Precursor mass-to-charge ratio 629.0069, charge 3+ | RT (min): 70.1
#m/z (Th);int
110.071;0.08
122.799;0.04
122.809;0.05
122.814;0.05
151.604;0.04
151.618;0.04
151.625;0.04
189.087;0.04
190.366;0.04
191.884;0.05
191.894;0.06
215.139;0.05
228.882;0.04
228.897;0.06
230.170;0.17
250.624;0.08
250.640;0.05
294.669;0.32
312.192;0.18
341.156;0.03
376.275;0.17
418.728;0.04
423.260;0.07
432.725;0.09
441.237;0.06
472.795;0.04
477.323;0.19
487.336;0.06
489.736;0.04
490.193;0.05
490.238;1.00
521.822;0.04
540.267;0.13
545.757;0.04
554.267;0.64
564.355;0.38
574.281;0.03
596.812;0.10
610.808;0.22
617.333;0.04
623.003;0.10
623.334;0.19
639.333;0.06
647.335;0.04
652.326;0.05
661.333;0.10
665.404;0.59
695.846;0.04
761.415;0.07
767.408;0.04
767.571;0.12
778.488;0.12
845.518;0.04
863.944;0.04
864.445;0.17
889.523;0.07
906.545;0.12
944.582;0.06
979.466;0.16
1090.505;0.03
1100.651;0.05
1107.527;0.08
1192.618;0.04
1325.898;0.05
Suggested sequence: [TMT6plex]-RSDFEDQLTSTK[TMT6plex]
Conf.: confident
Modifications: a TMT 6/10/11-plex tag on the N-terminus and a TMT 6/10/11-plex tag on K12
Molecular formula: C75[13C]8H135N19[15N]2O28
Precursor mass error: -0.3 ppm
Explained intensity: 70%
Backbone bonds with an ion: 8 of 11
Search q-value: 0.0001
Observed mass: 1883.999 Da
Peak labels:
ion	m/z
int TS	189.087
int LT	215.139
cleaved tag	230.170
b3++	294.669
y1	376.275
b5++	432.725
y2	477.323
b6++	490.238
b7-NH3++	545.757
b7++	554.267
y3	564.355
b8++	610.808
p-H2O+++	623.003
p-NH3+++	623.334
b9-H2O++	652.326
b9++	661.333
y4	665.404
b10-H2O++	695.846
y5	778.488
b5	864.445
y6-NH3	889.523
y6	906.545
b6	979.466
b7-NH3	1090.505
b7	1107.527

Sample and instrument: Derived from Lacticaseibacillus rhamnosus. Sample details: strain: BS-Pro-8 (KCTC 15876BP); material: bacterial vesicles (extracellular vesicles and cell-derived vesicles, pooled); method: TMT 6-plex, nano-LC C18, Orbitrap Exploris 480; tmt channels: extracellular vesicles and cell-derived vesicles. Digest: trypsin. Tandem mass spectra were obtained by HCD.